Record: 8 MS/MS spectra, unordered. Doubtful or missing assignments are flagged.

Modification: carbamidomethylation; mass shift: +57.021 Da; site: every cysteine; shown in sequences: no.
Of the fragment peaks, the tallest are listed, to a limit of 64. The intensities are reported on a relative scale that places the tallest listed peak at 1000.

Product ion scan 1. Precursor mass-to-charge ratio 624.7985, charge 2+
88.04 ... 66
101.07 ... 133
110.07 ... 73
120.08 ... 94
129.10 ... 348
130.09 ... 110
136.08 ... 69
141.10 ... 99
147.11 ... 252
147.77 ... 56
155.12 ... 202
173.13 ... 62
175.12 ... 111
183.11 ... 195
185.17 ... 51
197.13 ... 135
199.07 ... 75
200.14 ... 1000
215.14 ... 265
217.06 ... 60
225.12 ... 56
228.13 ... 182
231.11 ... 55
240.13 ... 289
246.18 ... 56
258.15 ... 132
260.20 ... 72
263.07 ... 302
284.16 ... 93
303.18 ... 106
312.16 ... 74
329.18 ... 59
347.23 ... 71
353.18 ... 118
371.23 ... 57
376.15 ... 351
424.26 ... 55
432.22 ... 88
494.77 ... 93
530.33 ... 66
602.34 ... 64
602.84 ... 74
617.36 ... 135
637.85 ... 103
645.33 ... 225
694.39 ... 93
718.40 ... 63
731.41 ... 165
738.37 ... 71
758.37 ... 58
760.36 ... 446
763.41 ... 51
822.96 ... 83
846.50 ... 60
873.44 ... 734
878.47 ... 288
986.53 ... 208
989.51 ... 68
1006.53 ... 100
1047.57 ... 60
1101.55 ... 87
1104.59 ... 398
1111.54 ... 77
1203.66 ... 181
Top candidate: unassigned

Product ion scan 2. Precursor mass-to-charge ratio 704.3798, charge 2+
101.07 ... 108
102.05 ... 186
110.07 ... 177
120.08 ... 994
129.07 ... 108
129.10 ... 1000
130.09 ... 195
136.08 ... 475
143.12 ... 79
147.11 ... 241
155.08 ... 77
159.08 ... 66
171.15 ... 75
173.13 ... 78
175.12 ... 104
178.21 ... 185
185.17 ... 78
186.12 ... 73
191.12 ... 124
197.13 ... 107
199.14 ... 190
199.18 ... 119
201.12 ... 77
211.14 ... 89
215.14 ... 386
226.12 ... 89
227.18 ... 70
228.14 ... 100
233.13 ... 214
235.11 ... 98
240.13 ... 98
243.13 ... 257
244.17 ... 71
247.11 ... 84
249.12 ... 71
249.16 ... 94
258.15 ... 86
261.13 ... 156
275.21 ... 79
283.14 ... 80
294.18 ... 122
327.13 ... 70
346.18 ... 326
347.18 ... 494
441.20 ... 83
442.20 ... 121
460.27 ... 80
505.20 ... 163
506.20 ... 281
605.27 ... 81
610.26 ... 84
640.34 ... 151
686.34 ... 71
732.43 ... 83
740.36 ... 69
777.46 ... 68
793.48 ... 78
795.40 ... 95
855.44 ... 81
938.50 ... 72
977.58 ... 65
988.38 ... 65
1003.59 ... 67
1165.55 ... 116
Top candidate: no peptide assigned

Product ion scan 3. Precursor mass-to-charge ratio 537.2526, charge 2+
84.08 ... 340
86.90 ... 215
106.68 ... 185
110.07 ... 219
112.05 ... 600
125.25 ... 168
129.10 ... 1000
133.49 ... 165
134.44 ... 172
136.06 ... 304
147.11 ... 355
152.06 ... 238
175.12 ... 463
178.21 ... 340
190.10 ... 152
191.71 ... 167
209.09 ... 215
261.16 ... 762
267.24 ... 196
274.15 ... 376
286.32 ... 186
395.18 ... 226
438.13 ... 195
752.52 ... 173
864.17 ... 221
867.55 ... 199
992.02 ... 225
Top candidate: unknown

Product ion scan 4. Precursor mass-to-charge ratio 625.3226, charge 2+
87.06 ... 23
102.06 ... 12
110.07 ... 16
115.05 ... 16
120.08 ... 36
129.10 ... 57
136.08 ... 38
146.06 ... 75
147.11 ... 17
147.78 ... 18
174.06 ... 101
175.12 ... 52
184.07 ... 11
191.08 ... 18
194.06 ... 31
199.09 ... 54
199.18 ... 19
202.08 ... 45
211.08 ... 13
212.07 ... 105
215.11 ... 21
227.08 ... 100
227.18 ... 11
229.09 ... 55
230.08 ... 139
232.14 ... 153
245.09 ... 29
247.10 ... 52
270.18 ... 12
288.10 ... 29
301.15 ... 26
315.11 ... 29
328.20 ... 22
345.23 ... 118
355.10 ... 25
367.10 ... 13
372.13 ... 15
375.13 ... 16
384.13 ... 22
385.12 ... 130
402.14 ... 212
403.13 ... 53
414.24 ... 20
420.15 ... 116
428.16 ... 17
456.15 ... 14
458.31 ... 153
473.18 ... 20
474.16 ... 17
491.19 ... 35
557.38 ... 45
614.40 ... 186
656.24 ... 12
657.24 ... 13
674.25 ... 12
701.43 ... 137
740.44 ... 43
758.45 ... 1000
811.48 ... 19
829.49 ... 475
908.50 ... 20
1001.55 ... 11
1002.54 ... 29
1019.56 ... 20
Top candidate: no peptide assigned

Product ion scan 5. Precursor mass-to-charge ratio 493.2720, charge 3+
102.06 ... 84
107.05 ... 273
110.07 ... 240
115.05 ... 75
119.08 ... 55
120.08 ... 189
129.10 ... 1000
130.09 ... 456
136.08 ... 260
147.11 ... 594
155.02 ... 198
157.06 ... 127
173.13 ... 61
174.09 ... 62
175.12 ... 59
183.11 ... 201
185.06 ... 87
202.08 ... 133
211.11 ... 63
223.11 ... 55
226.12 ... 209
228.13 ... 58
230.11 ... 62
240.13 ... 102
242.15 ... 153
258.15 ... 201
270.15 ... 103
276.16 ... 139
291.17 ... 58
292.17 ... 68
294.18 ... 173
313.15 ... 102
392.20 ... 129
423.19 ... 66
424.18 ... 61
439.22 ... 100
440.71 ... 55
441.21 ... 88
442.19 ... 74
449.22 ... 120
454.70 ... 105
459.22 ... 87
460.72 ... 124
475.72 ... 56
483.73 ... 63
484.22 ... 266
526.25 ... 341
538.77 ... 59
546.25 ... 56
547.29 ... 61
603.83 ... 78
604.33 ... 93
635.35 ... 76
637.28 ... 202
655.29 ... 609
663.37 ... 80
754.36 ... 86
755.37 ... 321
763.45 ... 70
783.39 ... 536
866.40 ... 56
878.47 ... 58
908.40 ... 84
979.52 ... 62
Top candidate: LELPKNKTN(+0.98)YEK - fairly high
Fragment matches: y1 at 147.11, y2 at 276.16, y3 at 439.22, y5 at 655.29, y6 at 783.39, y6^2 at 392.20, y7^2 at 449.22, y1-H2O at 129.10, y1-NH3 at 130.09, y2-H2O at 258.15, y3-H2O^2 at 211.11, y5-H2O at 637.28, y7-NH3^2 at 440.71, internal NKTN(+0.98) at 459.22, imm(E) at 102.06, imm(Y) at 136.08

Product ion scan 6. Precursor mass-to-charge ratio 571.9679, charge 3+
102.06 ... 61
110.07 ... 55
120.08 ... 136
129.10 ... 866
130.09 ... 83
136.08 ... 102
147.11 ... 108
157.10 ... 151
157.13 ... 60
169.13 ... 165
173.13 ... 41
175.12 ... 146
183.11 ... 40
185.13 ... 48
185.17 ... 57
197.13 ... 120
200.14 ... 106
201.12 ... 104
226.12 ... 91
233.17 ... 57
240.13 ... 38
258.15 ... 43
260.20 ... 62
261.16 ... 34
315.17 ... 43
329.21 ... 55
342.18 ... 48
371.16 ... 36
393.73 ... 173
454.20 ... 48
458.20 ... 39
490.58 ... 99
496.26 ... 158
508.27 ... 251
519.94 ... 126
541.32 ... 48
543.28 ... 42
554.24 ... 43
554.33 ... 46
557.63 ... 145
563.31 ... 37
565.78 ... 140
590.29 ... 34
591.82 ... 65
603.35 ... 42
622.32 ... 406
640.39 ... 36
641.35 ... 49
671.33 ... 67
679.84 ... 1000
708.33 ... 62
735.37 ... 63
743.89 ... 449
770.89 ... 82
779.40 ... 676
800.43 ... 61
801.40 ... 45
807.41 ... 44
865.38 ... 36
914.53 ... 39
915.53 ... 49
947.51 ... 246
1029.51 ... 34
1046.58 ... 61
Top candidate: (+42.01)-IAKDLDNDEVNRLR picked at isotope +1 - high
Fragment matches: y1 at 175.12, y5^2 at 329.21, y6^2 at 393.73, y8^2 at 508.27, y9^2 at 565.78, y10^2 at 622.32, y11^2 at 679.84, y12^2 at 743.89, y12^3 at 496.26, y13^2 at 779.40, y13^3 at 519.94, y4-NH3 at 541.32, y5-NH3 at 640.39, y11-NH3^2 at 671.33, y12-NH3^2 at 735.37, y13-NH3^2 at 770.89, internal AK at 200.14, internal AKD at 315.17, imm(E) at 102.06

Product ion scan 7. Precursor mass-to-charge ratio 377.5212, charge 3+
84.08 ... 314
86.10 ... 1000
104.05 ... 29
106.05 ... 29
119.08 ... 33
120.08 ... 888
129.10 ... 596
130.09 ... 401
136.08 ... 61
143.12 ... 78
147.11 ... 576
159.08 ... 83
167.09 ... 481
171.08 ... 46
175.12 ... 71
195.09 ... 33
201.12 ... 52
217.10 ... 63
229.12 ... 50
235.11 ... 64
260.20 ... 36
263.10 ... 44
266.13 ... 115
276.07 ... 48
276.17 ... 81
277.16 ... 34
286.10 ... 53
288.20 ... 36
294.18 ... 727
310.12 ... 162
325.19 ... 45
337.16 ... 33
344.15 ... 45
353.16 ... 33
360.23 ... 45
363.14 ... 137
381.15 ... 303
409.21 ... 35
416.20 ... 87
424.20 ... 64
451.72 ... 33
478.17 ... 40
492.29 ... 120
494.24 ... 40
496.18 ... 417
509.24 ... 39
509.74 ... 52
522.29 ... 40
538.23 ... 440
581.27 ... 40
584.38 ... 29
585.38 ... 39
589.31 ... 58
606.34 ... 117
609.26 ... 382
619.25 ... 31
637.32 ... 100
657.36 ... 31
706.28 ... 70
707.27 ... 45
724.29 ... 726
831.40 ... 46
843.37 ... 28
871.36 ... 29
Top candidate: LSAIGS(+79.97)N(+0.98)LFK - medium; LS(+79.97)AIGSN(+0.98)LFK - very low
Fragment matches, taking the likeliest candidate: y1 at 147.11, y2 at 294.18, y4 at 522.29, y9^2 at 509.24, b2 at 201.12, b6 at 609.26, b7 at 724.29, y1-H2O at 129.10, y1-NH3 at 130.09, y2-H2O at 276.17, y2-NH3 at 277.16, b7-H2O at 706.28, a6 at 581.27, internal SA at 159.08, internal N(+0.98)L at 229.12, imm(K-NH3) at 84.08, imm(L/I) at 86.10, imm(F) at 120.08, b7-H2O 13C at 707.27

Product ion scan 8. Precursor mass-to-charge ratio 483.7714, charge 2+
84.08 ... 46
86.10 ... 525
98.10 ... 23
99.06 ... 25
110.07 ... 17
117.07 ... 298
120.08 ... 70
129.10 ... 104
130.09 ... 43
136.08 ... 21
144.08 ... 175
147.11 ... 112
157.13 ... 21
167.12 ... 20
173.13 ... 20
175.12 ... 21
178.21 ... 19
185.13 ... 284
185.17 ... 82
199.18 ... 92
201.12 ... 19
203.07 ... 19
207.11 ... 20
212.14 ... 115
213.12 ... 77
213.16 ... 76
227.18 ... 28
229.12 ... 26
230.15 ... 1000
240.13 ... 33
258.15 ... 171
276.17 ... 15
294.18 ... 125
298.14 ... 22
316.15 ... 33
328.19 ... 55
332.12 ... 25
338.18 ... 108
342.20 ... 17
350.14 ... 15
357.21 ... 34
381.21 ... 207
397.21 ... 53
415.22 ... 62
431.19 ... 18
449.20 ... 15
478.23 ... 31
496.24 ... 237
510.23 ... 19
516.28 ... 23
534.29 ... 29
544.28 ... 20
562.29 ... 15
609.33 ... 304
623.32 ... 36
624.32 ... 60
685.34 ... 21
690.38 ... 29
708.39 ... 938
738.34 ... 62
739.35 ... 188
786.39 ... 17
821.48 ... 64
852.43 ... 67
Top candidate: no reliable match

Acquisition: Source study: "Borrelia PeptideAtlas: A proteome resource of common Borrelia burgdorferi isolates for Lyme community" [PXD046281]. The sample derives from Borreliella burgdorferi.